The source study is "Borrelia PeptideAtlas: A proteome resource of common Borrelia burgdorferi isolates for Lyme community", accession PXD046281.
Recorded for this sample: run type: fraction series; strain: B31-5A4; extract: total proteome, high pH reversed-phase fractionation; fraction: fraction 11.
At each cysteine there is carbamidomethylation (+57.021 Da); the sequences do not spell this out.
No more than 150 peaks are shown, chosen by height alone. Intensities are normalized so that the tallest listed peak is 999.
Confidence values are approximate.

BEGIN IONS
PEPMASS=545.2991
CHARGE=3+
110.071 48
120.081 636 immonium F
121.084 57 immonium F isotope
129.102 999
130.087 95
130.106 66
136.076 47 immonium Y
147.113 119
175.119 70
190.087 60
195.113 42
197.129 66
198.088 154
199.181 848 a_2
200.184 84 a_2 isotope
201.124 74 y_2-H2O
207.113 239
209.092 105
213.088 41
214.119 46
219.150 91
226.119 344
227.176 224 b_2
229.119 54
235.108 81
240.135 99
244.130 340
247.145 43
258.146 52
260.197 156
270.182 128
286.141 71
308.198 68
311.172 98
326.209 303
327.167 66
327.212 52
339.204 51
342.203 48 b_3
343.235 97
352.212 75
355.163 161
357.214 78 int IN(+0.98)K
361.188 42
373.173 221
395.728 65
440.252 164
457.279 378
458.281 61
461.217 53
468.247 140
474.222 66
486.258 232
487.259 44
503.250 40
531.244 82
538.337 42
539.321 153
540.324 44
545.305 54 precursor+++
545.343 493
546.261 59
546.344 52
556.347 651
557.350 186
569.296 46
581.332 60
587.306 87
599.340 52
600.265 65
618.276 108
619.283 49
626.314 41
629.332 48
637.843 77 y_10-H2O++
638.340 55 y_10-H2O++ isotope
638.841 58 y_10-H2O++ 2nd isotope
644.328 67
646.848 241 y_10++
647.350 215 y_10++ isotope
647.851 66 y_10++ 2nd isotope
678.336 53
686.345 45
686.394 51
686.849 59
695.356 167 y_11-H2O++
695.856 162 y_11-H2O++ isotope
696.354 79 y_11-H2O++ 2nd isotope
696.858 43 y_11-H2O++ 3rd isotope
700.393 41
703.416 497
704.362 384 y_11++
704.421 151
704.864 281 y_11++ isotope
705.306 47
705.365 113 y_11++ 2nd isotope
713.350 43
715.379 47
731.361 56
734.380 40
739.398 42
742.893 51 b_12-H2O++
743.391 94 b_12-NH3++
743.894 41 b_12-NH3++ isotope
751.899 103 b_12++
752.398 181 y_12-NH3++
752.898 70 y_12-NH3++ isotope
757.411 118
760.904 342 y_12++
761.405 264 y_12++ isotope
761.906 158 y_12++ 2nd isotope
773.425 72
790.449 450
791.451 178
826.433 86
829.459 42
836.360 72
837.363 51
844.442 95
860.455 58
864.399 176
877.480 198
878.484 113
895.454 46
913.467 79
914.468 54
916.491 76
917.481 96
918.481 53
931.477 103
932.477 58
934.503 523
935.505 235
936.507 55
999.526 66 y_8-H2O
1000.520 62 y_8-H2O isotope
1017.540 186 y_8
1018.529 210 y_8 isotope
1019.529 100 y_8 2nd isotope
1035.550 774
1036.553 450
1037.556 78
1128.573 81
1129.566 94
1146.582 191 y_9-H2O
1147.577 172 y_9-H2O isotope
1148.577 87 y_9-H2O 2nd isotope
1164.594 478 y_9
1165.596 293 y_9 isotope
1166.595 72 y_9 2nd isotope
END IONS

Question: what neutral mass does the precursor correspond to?
That works out to 1632.875 Da: (m/z − 1.00728) × 3.

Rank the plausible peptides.
LIN(+0.98)KFYFFIIN(+0.98)SI (0.98)

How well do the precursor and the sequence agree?
The calculated value is m/z 545.3007, and the resulting error is -3.0 ppm.

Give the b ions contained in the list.
b2, b3 and b12.

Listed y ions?
y8, y9, y10, y11 and y12.